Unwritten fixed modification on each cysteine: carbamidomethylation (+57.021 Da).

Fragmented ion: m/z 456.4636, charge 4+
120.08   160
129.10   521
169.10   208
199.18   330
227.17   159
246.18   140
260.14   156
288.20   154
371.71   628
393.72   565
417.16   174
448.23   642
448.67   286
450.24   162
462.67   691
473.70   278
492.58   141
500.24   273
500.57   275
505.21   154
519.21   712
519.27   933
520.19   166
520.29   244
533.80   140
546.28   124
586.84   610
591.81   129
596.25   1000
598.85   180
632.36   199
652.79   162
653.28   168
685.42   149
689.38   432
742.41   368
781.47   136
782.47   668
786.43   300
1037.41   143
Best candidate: MHHTCPCLPGLACLR
Confidence: confident
Mods: only the fixed ones
Elemental formula: C75H123N25O20S4
Bond coverage: 7 of 14
Neutral mass: 1821.825 Da
Residues the ladder does not order: M1-C7, L14-R15
Peak assignments:
260.14,y4²⁺
288.20,y2
393.72,y7²⁺
448.23,y3
462.67,b7²⁺
519.21,b8²⁺
519.27,y4
596.25,b10²⁺
632.36,y5
652.79,b11²⁺
653.28,b11²⁺+i
689.38,y6
786.43,y7
1037.41,b8

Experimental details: Conditions of this sample: run type: standard. MS/MS fragmentation: HCD. The peptides are synthetic standards.